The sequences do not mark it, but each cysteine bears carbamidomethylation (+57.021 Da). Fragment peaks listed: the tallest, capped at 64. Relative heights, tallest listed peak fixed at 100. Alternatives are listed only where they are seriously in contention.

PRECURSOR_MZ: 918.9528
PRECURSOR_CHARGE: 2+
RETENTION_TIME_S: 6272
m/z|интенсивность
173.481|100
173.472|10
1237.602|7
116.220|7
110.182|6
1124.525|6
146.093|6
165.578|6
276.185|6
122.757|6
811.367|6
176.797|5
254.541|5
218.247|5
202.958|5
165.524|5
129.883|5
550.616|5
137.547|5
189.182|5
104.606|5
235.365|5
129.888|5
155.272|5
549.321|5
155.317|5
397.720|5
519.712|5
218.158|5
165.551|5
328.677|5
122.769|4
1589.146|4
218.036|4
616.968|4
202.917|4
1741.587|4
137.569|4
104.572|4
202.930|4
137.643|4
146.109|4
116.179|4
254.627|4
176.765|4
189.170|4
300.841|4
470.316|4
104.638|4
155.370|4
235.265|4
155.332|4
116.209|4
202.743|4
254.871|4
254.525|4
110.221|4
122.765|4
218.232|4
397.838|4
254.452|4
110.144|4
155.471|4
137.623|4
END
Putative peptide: SQAEALIDETETIFNR (toss-up, 60%) or something unlisted (toss-up, 40%)
Peaks accounted for: y4 (549.321) | y9 (1124.525) | y10 (1237.602)

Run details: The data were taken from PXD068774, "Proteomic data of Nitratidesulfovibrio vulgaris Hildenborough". Taxonomy: Nitratidesulfovibrio vulgaris str. Hildenborough. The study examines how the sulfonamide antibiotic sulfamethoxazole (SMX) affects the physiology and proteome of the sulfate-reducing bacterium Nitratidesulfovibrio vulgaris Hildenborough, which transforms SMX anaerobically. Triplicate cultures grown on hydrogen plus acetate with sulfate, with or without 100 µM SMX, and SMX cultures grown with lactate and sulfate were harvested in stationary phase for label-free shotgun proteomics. Recorded for this sample: strain: Hildenborough DSM 644; material: whole cell pellet; treatment: no sulfamethoxazole; dose: 0 µM; medium: hydrogen, acetate, sulfate; time: day 31, late stationary phase; extract: tryptic digest of crude extract. Protease for the digest: trypsin. The instrument in this experiment was Orbitrap Fusion; ions were fragmented by HCD.